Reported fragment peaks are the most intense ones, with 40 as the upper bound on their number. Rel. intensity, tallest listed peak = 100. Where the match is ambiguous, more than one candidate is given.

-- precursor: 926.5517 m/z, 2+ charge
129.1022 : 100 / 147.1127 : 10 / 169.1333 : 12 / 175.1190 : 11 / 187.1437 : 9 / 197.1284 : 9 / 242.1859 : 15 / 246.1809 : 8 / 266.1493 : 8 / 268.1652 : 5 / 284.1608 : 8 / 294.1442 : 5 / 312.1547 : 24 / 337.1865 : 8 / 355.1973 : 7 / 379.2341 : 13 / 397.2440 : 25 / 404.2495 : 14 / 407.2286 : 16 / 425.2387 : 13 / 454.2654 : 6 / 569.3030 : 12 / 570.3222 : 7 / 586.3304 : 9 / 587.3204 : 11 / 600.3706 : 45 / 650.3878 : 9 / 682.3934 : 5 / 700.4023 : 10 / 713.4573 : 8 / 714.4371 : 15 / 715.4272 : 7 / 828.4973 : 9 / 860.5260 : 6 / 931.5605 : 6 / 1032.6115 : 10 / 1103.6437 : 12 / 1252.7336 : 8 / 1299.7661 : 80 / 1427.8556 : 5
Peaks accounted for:
m/z 129.1022: y1-H2O+
m/z 1299.7661: y13+
m/z 600.3706: y6+
m/z 397.2440: a4+
m/z 312.1547: b3+
m/z 407.2286: b4-H2O+
m/z 714.4371: y14++
m/z 242.1859: int. IK
m/z 404.2495: y4+
m/z 425.2387: b4+
m/z 1103.6437: y11+
m/z 169.1333: int. PV-CO
m/z 587.3204: int. PVATAF
m/z 147.1127: y1+
m/z 1032.6115: y10+
m/z 197.1284: int. PV
m/z 650.3878: b6+
m/z 1252.7336: b12+
m/z 246.1809: y2+
m/z 713.4573: y7+
m/z 284.1608: a3+
m/z 355.1973: int. PVSA
m/z 570.3222: b11++
m/z 931.5605: y9+
m/z 860.5260: y8+
m/z 454.2654: int. PVSAV
m/z 294.1442: b3-H2O+
m/z 1427.8556: y14+
m/z 268.1652: int. PVA
Proposed peptide: [-17.0265]-QVTIKPVATAFLPVSAVK
Assignment confidence: 0.99
Chemical formula: C88H146N20O23
Calculated mass: 1851.0870 Da
Mass error: +1.0 ppm
Explained intensity: 83%
Bond coverage: 13 of 17
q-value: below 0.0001

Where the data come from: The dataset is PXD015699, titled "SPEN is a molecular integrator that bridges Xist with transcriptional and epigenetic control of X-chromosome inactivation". The biological material was derived from Mus musculus. The sample: material: nuclear extract; extract: GFP-trap immunoprecipitate. Enzyme used for proteolysis: trypsin. The peptide ions were fragmented by HCD; the mass spectrometer was Q Exactive HF-X.